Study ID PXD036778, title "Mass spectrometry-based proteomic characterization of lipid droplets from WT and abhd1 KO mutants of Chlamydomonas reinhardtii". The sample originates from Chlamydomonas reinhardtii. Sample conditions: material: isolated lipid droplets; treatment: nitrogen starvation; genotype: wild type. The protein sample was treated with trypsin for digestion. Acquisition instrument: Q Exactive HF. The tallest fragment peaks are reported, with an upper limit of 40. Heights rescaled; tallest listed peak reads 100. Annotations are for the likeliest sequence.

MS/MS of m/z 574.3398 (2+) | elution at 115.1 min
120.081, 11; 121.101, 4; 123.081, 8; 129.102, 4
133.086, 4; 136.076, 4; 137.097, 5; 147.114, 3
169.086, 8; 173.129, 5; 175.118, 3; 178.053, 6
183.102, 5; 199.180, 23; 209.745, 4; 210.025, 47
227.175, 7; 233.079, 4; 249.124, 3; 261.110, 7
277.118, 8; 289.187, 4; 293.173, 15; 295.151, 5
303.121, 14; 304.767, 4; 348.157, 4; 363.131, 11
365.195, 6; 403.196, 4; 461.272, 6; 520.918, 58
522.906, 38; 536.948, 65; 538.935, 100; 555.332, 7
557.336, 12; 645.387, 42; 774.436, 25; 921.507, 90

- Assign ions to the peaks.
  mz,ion
921.507,y9
645.387,y7
774.436,y8
199.180,a2
120.081,immonium F
227.175,b2
461.272,y5
348.157,internal-FEA
129.102,y1-H2O
289.187,y3
147.114,y1

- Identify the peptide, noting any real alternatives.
  LLFEALTAAAK [0.99]

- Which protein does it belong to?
  MICOS complex subunit MIC60 (CHLRE_08g358950v5, A0A2K3DGB1), residues 495 to 505.

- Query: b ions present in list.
  b2.